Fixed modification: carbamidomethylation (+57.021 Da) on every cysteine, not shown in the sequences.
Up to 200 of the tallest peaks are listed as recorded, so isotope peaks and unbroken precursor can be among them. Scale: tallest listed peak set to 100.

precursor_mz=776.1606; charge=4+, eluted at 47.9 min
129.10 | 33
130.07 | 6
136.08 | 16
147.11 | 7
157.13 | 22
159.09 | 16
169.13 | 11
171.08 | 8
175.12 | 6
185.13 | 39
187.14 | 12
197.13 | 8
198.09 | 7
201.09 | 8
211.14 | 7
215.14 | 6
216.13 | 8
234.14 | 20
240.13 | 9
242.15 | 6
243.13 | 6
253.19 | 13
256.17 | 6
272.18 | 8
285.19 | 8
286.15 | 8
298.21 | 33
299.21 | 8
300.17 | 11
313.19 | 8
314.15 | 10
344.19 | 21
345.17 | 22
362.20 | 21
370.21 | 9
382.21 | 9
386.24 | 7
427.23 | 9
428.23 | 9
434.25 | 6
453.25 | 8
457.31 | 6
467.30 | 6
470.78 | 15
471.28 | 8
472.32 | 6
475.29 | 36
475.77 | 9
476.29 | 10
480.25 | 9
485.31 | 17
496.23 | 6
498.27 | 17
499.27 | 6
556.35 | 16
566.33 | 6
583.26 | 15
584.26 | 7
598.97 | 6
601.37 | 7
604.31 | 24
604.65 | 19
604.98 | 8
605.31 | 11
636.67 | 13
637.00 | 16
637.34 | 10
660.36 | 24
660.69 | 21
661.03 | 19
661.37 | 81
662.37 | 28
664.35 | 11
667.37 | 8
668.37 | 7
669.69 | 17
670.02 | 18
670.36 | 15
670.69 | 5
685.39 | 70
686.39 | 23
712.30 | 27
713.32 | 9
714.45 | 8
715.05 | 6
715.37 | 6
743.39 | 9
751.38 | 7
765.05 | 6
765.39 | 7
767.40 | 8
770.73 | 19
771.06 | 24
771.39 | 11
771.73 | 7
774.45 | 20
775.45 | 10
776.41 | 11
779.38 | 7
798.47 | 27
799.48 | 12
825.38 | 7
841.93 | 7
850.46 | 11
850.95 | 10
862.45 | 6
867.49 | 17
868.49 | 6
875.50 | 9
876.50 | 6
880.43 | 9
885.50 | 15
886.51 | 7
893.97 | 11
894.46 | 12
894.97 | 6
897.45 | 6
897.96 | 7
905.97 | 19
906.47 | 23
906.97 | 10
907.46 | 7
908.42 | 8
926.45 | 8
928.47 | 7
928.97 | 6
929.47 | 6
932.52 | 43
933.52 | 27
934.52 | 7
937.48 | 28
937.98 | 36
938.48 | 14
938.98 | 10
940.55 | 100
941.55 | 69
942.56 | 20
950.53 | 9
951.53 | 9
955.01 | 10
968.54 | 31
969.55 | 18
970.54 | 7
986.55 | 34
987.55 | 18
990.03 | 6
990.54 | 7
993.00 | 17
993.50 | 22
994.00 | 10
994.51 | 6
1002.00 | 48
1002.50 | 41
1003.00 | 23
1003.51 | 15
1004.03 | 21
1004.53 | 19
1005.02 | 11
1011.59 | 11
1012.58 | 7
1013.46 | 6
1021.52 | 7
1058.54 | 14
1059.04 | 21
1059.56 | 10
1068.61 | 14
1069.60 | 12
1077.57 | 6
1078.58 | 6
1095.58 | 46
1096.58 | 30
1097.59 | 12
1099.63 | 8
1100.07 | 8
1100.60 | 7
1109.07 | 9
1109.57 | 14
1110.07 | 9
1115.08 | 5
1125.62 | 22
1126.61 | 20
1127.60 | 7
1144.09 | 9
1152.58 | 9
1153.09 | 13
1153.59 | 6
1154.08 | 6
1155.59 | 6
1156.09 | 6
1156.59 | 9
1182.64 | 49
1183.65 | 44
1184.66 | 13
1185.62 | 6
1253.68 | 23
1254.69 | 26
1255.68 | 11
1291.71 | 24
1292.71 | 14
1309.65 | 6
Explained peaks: 147.11 y1, 234.14 y2, 362.20 y3, 475.29 y4, 661.37 y5, 774.45 y6, 875.50 y7, 932.52 y8, 1095.58 y9, 1291.71 y11, 850.46 y14 2+, 893.97 y15 2+, 937.48 y16 2+, 1002.00 y17 2+, 1058.54 y18 2+, 1109.07 y19 2+, 1152.58 y20 2+, 386.24 b4, 485.31 b5, 556.35 b6, 685.39 b7, 798.47 b8, 885.50 b9, 986.55 b10, 1099.63 b11, 905.97 b17 2+, 604.31 b17 3+, 636.67 b18 3+, 1004.03 b19 2+, 669.69 b19 3+, 129.10 y1-H2O, 216.13 y2-H2O, 344.19 y3-H2O, 345.17 y3-NH3, 1077.57 y9-H2O, 841.93 y14-NH3 2+, 928.47 y16-H2O 2+, 993.00 y17-H2O 2+, 993.50 y17-NH3 2+, 1100.07 y19-H2O 2+, 1144.09 y20-NH3 2+, 467.30 b5-H2O, 667.37 b7-H2O, 668.37 b7-NH3, 867.49 b9-H2O, 434.25 b9-H2O 2+, 968.54 b10-H2O, 897.45 b17-NH3 2+, 1155.59 b22-H2O 2+, 457.31 a5, 169.13 int. PV-CO, 187.14 int. TI-CO, 197.13 int. PV, 201.09 int. AE, 215.14 int. TI, 242.15 int. LQ, 243.13 int. EL, 272.18 int. IW-CO, 300.17 int. IW, 496.23 int. SHRD, 136.08 immonium Y, 159.09 immonium W, 476.29 y4 iso1, 604.65 b17 3+ iso1, 604.98 b17 3+ iso2, 605.31 b17 3+ iso3, 637.00 b18 3+ iso1, 637.34 b18 3+ iso2, 662.37 y5 iso1, 670.02 b19 3+ iso1, 670.36 b19 3+ iso2, 670.69 b19 3+ iso3, 686.39 b7 iso1, 775.45 y6 iso1, 799.48 b8 iso1, 868.49 b9-H2O iso1, 876.50 y7 iso1, 886.51 b9 iso1, 894.46 y15 2+ iso1, 894.97 y15 2+ iso2, 897.96 b17-NH3 2+ iso1, 906.47 b17 2+ iso1, 906.97 b17 2+ iso2, 928.97 y16-H2O 2+ iso1, 929.47 y16-H2O 2+ iso2, 933.52 y8 iso1, 934.52 y8 iso2, 937.98 y16 2+ iso1, 938.48 y16 2+ iso2, 969.55 b10-H2O iso1, 987.55 b10 iso1, 994.00 y17-NH3 2+ iso1, 994.51 y17-NH3 2+ iso2, 1002.50 y17 2+ iso1, 1003.00 y17 2+ iso2, 1003.51 y17 2+ iso3, 1004.53 b19 2+ iso1, 1059.04 y18 2+ iso1, 1059.56 y18 2+ iso2, 1078.58 y9-H2O iso1, 1096.58 y9 iso1, 1097.59 y9 iso2, 1109.57 y19 2+ iso1, 1110.07 y19 2+ iso2, 1153.09 y20 2+ iso1, 1153.59 y20 2+ iso2, 1156.09 b22-H2O 2+ iso1, 1156.59 b22-H2O 2+ iso2, 1292.71 y11 iso1
ID: KGSLVAELSTIESSHRDPVYGTIWLQSK, probability 99%
Mods: none | Calculated mass: 3100.6193 Da | Bonds covered: 22 of 27 | Taxon: Homo sapiens | Order not fixed by the main ion series: K1-L4, H15-D17

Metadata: The sample analysed here came from Homo sapiens. Proteolysis: trypsin. Fragmentation: HCD.